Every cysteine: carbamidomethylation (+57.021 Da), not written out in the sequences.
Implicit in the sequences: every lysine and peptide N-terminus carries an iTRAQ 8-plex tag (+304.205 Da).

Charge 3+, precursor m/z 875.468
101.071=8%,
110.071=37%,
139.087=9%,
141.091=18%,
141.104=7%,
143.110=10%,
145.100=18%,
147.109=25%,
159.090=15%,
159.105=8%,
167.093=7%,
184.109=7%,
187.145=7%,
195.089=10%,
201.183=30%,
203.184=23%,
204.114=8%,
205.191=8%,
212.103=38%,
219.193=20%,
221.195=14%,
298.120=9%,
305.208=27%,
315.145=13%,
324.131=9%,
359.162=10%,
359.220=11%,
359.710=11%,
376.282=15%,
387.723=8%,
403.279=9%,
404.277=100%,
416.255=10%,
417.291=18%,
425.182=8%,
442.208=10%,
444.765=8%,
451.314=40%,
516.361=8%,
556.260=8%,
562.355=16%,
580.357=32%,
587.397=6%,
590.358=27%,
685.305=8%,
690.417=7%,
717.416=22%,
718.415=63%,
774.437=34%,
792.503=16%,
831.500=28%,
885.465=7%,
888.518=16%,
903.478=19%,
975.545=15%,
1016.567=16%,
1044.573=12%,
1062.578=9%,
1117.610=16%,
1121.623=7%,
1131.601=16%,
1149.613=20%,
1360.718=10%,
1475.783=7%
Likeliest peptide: VWQLGSSSPNFTLEGHEK
Certainty: 0.99
PTMs: only the fixed ones; Backbone bonds with an ion: 16 of 17; Measured neutral mass: 2623.382 Da
Peak labels:
101.071=8% [Q immonium],
110.071=37% [H immonium],
139.087=9% [unassigned],
141.091=18% [unassigned],
141.104=7% [unassigned],
143.110=10% [unassigned],
145.100=18% [unassigned],
147.109=25% [unassigned],
159.090=15% [W immonium],
159.105=8% [unassigned],
167.093=7% [unassigned],
184.109=7% [internal-PN-CO],
187.145=7% [unassigned],
195.089=10% [unassigned],
201.183=30% [unassigned],
203.184=23% [unassigned],
204.114=8% [unassigned],
205.191=8% [unassigned],
212.103=38% [internal-PN],
219.193=20% [unassigned],
221.195=14% [unassigned],
298.120=9% [unassigned],
305.208=27% [cleaved tag],
315.145=13% [internal-WQ],
324.131=9% [internal-EGH],
359.162=10% [unassigned],
359.220=11% [unassigned],
359.710=11% [unassigned],
376.282=15% [a1],
387.723=8% [y4 2+],
403.279=9% [unassigned],
404.277=100% [b1],
416.255=10% [unassigned],
417.291=18% [unassigned],
425.182=8% [unassigned],
442.208=10% [unassigned],
444.765=8% [unassigned],
451.314=40% [y1],
516.361=8% [unassigned],
556.260=8% [unassigned],
562.355=16% [a2],
580.357=32% [y2],
587.397=6% [unassigned],
590.358=27% [b2],
685.305=8% [unassigned],
690.417=7% [a3],
717.416=22% [y3],
718.415=63% [b3],
774.437=34% [y4],
792.503=16% [unassigned],
831.500=28% [b4],
885.465=7% [y5-H2O],
888.518=16% [b5],
903.478=19% [y5],
975.545=15% [b6],
1016.567=16% [y6],
1044.573=12% [b7-H2O],
1062.578=9% [b7],
1117.610=16% [y7],
1121.623=7% [a8],
1131.601=16% [b8-H2O],
1149.613=20% [b8],
1360.718=10% [b10],
1475.783=7% [y10]

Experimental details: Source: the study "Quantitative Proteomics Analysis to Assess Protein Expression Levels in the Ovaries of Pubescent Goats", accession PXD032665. This sample is of Capra hircus origin. Conditions of this sample: strain: Anhui white goat; material: ovary; itraq mix: prepubertal and pubertal ovaries. Protease for the digest: trypsin. Instrument used: Q Exactive HF.